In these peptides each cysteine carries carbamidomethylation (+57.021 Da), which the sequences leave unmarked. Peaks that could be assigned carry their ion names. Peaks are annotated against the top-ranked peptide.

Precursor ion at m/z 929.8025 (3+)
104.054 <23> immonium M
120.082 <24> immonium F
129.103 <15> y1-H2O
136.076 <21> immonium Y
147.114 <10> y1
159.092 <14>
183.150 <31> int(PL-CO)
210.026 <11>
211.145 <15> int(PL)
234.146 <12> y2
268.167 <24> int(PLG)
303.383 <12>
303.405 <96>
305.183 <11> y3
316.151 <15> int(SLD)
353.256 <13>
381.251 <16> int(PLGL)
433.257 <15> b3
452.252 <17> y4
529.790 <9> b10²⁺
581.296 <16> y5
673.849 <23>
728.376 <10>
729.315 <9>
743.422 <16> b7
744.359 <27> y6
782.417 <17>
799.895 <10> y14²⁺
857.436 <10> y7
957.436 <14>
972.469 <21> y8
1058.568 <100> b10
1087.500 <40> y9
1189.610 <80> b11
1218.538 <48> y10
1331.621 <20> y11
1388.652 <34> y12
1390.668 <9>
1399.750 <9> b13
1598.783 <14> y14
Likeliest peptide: YIRPGGVSLDMPLGLMDDIYEFASK
Posterior probability: 0.99
PTMs: none; Monoisotopic mass: 2786.3659 Da; Precursor mass error: +7.1 ppm; Share of listed intensity explained: 76%; Source protein: Complex I-49kD (ND-49, Q9V4E0); Location: 231-255; Taxon: Drosophila melanogaster; Cleavage: one end was not made by the enzyme

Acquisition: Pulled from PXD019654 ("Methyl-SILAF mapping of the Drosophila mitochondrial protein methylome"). The sample analysed here came from Drosophila melanogaster. Digest: trypsin. Fragmentation was carried out by HCD.